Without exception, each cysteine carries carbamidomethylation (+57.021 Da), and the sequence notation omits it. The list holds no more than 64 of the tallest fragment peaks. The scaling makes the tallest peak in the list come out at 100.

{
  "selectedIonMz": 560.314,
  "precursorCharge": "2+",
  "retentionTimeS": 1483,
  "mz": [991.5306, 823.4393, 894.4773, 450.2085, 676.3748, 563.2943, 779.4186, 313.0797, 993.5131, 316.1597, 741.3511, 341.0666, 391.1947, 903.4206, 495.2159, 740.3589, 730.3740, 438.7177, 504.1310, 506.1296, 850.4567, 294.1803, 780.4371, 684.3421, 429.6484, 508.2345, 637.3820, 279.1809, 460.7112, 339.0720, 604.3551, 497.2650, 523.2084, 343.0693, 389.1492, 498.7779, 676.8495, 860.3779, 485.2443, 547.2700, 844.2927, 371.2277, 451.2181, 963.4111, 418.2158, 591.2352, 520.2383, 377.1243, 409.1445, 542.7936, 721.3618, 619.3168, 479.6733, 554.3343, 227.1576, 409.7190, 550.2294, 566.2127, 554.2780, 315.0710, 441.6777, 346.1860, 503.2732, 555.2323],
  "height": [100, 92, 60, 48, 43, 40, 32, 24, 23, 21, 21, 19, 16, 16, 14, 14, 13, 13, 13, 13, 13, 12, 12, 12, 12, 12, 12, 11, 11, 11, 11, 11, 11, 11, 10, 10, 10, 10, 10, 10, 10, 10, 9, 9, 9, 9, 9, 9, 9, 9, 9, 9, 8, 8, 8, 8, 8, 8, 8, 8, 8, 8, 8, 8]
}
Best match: KPAFILGSMR (99%)
Formula: C51H86N14O12S | Intensity explained: 38% | Cleavages seen: 6 of 9 | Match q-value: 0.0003 | Neutral mass: 1118.613 Da | Order not fixed by the main ion series: G7-R10
Ion assignments:
450.2085 y4
563.2943 y5
676.3748 y6
823.4393 y7
894.4773 y8
991.5306 y9
279.1809 b3-H2O
371.2277 internal-ILGS

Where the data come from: Experimental condition: organism: Macaca fascicularis; material: sperm. The proteins underwent trypsin digestion. Mass spectrometer used: timsTOF Pro.